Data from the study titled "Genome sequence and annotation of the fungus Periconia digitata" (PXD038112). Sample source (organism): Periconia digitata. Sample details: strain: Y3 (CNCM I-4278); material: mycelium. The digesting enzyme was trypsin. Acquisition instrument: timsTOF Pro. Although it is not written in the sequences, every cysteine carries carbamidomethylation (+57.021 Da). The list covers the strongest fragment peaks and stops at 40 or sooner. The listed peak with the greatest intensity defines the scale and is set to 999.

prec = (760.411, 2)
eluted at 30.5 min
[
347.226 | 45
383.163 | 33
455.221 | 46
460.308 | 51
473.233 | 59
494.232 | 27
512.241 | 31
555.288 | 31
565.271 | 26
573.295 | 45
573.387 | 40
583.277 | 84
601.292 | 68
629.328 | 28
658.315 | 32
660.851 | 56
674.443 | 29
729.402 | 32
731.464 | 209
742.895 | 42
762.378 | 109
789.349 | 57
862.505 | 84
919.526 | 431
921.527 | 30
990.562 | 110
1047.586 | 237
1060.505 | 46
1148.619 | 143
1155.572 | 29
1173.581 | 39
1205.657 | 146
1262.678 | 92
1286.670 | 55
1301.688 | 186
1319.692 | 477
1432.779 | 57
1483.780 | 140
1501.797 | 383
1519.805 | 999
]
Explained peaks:
  347.23 y3+
  455.22 b6-H2O+
  460.31 y4+
  473.23 b6+
  512.24 b7-H2O+
  573.30 a8+
  573.39 y5+
  583.28 b8-H2O+
  601.29 b8+
  658.32 b9+
  674.44 y6+
  731.46 y7+
  789.35 b10+
  862.51 y8+
  919.53 y9+
  990.56 y10+
  1047.59 y11+
  1060.51 b13+
  1148.62 y12+
  1155.57 b14-H2O+
  1173.58 b14+
  1205.66 y13+
  1262.68 y14+
  1286.67 b15+
  1301.69 y15-H2O+
  1319.69 y15+
  1432.78 y16+
  1519.81 prec+
Call: SLGGGTGAGMGTLLISK
Estimated probability: 0.99
Modified residues: none
Bond coverage: 15 of 16
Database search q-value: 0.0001
Source protein: Tubulin beta chain (PDIGIT_LOCUS981, A0A9W4XDQ7)
Position in protein: 198-214
Specificity: one end was not made by the enzyme
Order not fixed by the main ion series: S16-K17